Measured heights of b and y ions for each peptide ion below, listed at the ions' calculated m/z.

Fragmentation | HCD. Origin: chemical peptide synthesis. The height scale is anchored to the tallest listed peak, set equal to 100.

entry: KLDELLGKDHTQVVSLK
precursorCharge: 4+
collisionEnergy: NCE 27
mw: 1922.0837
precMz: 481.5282
productMz: [147.113, 242.186, 260.197, 337.216, 347.229, 357.213, 383.880, 387.740, 404.563, 417.563, 442.258, 446.297, 456.269, 460.249, 479.952, 486.256, 493.272, 513.783, 522.966, 526.295, 545.366, 555.305, 561.309, 575.317, 577.830, 593.000, 599.004, 599.340, 606.341, 625.841, 662.883, 673.424, 689.870, 712.424, 719.425, 739.404, 774.472, 783.946, 788.938, 832.454, 841.460, 911.531, 1026.558]
abundance: [19, 3, 4, 1, 14, 4, 3, 10, 7, 5, 12, 17, 3, 8, 9, 21, 3, 6, 4, 1, 26, 10, 27, 24, 8, 15, 42, 81, 100, 4, 35, 11, 5, 3, 6, 5, 5, 4, 2, 9, 3, 2, 3]
annotation: ["y_1", "b_2", "y_2", "y_6²⁺", "y_3", "b_3", "b_10³⁺", "y_7²⁺", "y_11³⁺", "b_11³⁺", "y_12³⁺", "y_4", "y_8²⁺", "b_12³⁺", "y_13³⁺", "b_4", "b_13³⁺", "y_9²⁺", "y_14³⁺", "b_14³⁺", "y_5", "b_15³⁺", "y_15³⁺", "b_10²⁺", "y_10²⁺", "b_16³⁺", "y_16³⁺", "b_5", "y_11²⁺", "b_11²⁺", "y_12²⁺", "y_6", "b_12²⁺", "b_6", "y_13²⁺", "b_13²⁺", "y_7", "y_14²⁺", "b_14²⁺", "b_15²⁺", "y_15²⁺", "y_8", "y_9"]

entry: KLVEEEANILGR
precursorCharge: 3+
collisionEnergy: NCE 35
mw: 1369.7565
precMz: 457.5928
productMz: [173.116, 175.119, 229.658, 232.140, 242.186, 341.255, 345.224, 364.695, 458.309, 470.297, 572.352, 599.340, 643.389, 728.383, 772.431, 799.420, 913.463, 1026.547]
abundance: [2, 20, 1, 56, 3, 12, 100, 1, 42, 9, 34, 18, 10, 23, 3, 13, 14, 2]
annotation: ["y_3²⁺", "y_1", "y_4²⁺", "y_2", "b_2", "b_3", "y_3", "b_6²⁺", "y_4", "b_4", "y_5", "b_5", "y_6", "b_6", "y_7", "b_7", "b_8", "b_9"]

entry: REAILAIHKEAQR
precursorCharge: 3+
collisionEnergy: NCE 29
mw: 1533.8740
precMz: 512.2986
productMz: [384.709, 452.772, 503.257, 516.819, 631.352, 654.393, 767.477, 768.411]
abundance: [100, 40, 80, 60, 80, 40, 80, 20]
annotation: ["y_6²⁺", "b_8²⁺", "y_4", "b_9²⁺", "y_5", "b_6", "b_7", "y_6"]

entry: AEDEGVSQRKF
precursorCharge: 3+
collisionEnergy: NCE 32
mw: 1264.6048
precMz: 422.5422
productMz: [166.086, 201.087, 294.181, 333.190, 382.724, 411.235, 450.282, 475.756, 533.270, 578.341, 597.791, 665.373, 764.441, 821.463, 950.505]
abundance: [11, 20, 5, 8, 5, 25, 12, 9, 19, 14, 7, 100, 12, 48, 6]
annotation: ["y_1", "b_2", "y_2", "y_5²⁺", "y_6²⁺", "y_7²⁺", "y_3", "y_8²⁺", "y_9²⁺", "y_4", "y_10²⁺", "y_5", "y_6", "y_7", "y_8"]